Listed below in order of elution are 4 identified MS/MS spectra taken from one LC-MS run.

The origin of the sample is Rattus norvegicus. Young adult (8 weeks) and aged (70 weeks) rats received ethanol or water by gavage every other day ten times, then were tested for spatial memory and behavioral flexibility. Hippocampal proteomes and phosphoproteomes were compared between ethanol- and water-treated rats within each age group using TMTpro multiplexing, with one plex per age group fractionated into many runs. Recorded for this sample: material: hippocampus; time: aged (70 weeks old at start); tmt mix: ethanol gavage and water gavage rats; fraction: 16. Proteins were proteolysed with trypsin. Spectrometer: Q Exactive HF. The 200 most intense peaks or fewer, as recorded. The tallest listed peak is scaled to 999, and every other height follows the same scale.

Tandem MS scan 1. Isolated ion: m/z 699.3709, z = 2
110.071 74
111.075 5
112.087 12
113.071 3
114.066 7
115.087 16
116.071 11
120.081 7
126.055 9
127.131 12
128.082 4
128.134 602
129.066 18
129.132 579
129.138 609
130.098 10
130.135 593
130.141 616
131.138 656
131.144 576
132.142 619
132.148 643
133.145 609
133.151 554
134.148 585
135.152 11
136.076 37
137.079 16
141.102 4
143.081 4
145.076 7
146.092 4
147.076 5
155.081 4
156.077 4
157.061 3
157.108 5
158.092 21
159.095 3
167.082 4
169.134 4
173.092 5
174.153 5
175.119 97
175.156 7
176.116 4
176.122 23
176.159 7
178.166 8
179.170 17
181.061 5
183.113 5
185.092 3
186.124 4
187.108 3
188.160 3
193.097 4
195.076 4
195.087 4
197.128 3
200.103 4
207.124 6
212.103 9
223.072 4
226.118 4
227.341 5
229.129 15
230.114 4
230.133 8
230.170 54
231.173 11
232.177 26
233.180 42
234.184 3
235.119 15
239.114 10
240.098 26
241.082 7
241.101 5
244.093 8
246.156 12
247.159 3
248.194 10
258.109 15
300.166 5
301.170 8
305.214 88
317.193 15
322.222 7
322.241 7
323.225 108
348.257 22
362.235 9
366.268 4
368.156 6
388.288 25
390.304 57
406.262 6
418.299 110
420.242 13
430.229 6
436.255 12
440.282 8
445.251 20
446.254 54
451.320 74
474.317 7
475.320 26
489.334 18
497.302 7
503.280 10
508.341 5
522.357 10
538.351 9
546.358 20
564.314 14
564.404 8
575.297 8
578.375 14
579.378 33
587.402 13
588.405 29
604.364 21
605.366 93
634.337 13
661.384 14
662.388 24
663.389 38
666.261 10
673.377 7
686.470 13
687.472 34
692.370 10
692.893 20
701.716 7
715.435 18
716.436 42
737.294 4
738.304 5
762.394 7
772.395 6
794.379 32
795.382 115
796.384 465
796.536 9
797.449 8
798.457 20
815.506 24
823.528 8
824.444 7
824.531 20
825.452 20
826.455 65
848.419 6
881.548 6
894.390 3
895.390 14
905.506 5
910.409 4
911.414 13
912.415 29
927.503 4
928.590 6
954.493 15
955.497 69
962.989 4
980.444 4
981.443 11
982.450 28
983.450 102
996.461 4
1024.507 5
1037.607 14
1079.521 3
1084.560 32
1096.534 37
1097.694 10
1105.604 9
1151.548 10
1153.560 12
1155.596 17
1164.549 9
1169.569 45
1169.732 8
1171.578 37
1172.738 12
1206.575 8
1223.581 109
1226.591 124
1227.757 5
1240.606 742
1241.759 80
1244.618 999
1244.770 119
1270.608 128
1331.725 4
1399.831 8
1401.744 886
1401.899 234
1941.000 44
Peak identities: 175.119 y1, 246.156 y2, 317.193 y3, 445.251 y4, 794.379 y7, 980.444 y9, 418.299 b1, 489.334 b2, 604.364 b3, 661.384 b4, 824.444 b5, 157.108 y1-H2O, 158.092 y1-NH3, 229.129 y2-NH3, 300.166 y3-NH3, 390.304 a1, 112.087 imm. R-NH3, 136.076 imm. Y, 305.214 cleaved tag, 127.131 tag reporter, 128.134 tag reporter, 129.132 tag reporter, 129.138 tag reporter, 130.135 tag reporter, 130.141 tag reporter, 131.138 tag reporter, 131.144 tag reporter, 132.142 tag reporter, 132.148 tag reporter, 133.145 tag reporter, 133.151 tag reporter, 134.148 tag reporter, 135.152 tag reporter, 159.095 y1-NH3 iso1, 176.122 y1 iso1, 247.159 y2 iso1
Possible peptides: {"(+304.21)-IADGYEQAAR": "very likely, 90%"}
Calculated mass: 1396.7271 Da
Precursor mass error: +0.1 ppm
Observed mass: 1396.727 Da

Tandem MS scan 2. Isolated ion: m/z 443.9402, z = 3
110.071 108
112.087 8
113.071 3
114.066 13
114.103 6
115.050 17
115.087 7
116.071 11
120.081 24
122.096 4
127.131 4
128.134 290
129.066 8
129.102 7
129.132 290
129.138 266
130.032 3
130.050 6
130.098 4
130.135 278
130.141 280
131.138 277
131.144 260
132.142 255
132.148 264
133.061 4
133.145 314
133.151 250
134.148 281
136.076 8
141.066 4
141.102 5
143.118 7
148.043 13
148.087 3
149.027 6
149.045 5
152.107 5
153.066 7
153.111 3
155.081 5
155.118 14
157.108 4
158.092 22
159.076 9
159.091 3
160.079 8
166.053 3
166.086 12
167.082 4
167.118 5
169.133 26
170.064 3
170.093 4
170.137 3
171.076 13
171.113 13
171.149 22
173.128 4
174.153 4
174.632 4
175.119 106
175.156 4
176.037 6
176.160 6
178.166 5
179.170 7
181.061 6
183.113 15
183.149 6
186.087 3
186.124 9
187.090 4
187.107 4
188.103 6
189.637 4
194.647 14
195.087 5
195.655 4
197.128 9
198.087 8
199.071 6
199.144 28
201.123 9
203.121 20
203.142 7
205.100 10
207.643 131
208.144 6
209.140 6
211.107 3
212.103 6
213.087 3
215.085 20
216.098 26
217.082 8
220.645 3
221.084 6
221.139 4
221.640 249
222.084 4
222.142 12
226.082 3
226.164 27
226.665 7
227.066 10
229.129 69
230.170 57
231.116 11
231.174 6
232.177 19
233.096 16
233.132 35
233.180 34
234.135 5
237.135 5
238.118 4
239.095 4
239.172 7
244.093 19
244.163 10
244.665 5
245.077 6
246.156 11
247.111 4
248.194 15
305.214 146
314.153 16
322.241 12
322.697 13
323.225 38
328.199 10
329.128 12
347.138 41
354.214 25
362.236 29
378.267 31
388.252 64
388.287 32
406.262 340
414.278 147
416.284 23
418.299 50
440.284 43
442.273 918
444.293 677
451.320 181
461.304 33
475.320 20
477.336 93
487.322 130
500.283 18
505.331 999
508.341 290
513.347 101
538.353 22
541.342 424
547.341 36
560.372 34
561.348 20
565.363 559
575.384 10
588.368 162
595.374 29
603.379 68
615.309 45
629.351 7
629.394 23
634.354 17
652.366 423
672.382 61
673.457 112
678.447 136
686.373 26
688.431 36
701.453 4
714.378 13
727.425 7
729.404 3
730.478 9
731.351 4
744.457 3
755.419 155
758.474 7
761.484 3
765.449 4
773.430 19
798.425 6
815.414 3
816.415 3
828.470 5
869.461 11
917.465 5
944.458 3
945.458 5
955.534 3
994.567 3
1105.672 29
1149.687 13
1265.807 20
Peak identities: 451.320 y1, 226.164 y1++, 508.341 y2, 565.363 y3, 678.447 y4, 406.262 b1, 505.331 b2, 652.366 b3, 765.449 b4, 761.484 y5-CH4SO, 487.322 b2-H2O, 588.368 b3-CH4SO, 634.354 b3-H2O, 701.453 b4-CH4SO, 758.474 b5-CH4SO, 378.267 a1, 477.336 a2, 115.050 int(GG), 143.118 int(IG-CO), 171.113 int(IG), 247.111 int(VM(+15.99)), 305.214 cleaved tag, 127.131 tag reporter, 128.134 tag reporter, 129.132 tag reporter, 129.138 tag reporter, 130.135 tag reporter, 130.141 tag reporter, 131.138 tag reporter, 131.144 tag reporter, 132.142 tag reporter, 132.148 tag reporter, 133.145 tag reporter, 133.151 tag reporter, 134.148 tag reporter, 226.665 y1++ iso1
Possible peptides: {"(+304.21)-TVM(+15.99)IGGK(+304.21)": "near certain, 99%"}
Calculated mass: 1328.7983 Da
Precursor mass error: +0.4 ppm
Observed mass: 1328.799 Da

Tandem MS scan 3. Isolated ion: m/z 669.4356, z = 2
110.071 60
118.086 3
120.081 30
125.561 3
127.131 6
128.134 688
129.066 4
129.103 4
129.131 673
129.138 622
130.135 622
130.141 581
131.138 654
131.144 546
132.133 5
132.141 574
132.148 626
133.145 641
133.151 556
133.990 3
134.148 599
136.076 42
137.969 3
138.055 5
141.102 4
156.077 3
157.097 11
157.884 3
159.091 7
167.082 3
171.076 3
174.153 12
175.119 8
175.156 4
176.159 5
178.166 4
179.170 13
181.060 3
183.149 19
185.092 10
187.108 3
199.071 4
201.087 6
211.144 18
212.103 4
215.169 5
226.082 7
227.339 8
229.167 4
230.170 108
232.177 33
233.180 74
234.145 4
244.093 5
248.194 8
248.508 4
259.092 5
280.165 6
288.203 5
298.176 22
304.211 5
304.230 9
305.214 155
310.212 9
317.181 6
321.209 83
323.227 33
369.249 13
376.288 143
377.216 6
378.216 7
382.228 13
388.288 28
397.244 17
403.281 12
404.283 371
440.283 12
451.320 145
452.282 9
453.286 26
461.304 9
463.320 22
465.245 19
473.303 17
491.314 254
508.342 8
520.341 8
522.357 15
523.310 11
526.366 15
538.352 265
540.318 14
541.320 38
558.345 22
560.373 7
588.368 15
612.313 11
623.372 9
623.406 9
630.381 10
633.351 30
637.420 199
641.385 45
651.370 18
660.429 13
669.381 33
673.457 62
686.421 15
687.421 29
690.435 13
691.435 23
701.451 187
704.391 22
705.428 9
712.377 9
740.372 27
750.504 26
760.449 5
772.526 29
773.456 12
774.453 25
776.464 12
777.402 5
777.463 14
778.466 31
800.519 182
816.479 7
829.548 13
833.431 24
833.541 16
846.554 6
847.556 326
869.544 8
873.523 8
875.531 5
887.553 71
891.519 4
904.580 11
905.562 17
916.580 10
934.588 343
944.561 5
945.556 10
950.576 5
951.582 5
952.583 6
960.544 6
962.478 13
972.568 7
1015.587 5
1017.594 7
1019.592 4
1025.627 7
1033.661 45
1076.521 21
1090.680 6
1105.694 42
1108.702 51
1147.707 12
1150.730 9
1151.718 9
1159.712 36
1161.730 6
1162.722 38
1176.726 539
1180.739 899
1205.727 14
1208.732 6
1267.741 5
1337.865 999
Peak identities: 451.320 y1, 538.352 y2, 637.420 y3, 750.504 y4, 847.556 y5, 934.588 y6, 404.283 b1, 491.314 b2, 588.368 b3, 701.451 b4, 800.519 b5, 887.553 b6, 520.341 y2-H2O, 829.548 y5-H2O, 916.580 y6-H2O, 473.303 b2-H2O, 869.544 b6-H2O, 376.288 a1, 463.320 a2, 560.373 a3, 673.457 a4, 772.526 a5, 660.429 p-H2O++, 1337.865 p, 280.165 int(SPI-H2O), 298.176 int(SPI), 310.212 int(PIV), 397.244 int(SPIV), 305.214 cleaved tag, 127.131 tag reporter, 128.134 tag reporter, 129.131 tag reporter, 129.138 tag reporter, 130.135 tag reporter, 130.141 tag reporter, 131.138 tag reporter, 131.144 tag reporter, 132.141 tag reporter, 132.148 tag reporter, 133.145 tag reporter, 133.151 tag reporter, 134.148 tag reporter
Possible peptides: {"(+304.21)-VSPIVSK(+304.21)": "near certain, 99%"}
Calculated mass: 1336.8575 Da
Precursor mass error: -0.7 ppm
Observed mass: 1336.857 Da

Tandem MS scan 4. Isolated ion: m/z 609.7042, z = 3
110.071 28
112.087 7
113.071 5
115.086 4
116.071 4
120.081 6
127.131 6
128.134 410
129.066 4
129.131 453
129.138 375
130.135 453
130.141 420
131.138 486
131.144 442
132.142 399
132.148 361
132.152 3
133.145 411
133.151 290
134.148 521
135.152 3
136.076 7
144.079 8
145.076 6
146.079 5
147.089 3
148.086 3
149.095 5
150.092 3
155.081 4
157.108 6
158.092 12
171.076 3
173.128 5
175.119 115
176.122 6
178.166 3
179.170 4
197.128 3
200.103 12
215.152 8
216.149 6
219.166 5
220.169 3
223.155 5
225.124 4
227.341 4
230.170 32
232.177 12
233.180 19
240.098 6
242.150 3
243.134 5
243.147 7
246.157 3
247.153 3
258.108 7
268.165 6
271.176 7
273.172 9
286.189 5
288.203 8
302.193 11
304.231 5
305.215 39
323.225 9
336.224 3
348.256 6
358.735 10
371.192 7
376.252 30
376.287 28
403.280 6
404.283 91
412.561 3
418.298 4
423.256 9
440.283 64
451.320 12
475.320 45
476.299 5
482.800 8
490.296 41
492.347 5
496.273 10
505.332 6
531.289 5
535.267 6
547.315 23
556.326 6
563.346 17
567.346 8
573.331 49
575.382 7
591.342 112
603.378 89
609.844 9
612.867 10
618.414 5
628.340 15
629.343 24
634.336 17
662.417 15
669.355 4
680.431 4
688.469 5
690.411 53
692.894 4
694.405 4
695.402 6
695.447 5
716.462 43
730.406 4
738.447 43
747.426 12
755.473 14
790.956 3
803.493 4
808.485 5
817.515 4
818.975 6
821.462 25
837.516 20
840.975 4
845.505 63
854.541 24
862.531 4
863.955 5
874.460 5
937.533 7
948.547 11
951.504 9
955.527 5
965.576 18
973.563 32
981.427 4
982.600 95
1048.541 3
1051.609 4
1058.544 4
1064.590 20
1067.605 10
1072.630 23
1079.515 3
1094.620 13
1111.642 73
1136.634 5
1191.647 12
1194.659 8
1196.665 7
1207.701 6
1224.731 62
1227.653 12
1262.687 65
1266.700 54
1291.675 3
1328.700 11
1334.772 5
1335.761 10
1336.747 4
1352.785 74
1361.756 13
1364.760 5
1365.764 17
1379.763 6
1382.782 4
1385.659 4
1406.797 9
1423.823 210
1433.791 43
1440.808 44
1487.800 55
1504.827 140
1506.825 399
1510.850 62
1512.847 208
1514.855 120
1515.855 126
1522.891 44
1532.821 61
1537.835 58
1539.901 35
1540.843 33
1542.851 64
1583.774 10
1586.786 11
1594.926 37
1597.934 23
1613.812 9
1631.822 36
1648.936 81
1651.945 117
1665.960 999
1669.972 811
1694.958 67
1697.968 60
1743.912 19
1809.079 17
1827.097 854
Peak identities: 451.320 y1, 1111.642 y6, 556.326 y6++, 1224.731 y7, 612.867 y7++, 376.252 b1, 603.378 b3, 716.462 b4, 1094.620 y6-NH3, 547.315 y6-H2O++, 1207.701 y7-NH3, 348.256 a1, 575.382 a3, 688.469 a4, 1827.097 p, 112.087 imm. R-NH3, 120.081 imm. F, 305.215 cleaved tag, 127.131 tag reporter, 128.134 tag reporter, 129.131 tag reporter, 129.138 tag reporter, 130.135 tag reporter, 130.141 tag reporter, 131.138 tag reporter, 131.144 tag reporter, 132.142 tag reporter, 132.148 tag reporter, 132.152 tag reporter, 133.145 tag reporter, 133.151 tag reporter, 134.148 tag reporter, 135.152 tag reporter
Possible peptides: {"(+304.21)-ALNIFDRELK(+304.21)": "very likely, 90%"}
Calculated mass: 1826.0911 Da
Precursor mass error: -0.2 ppm
Observed mass: 1826.091 Da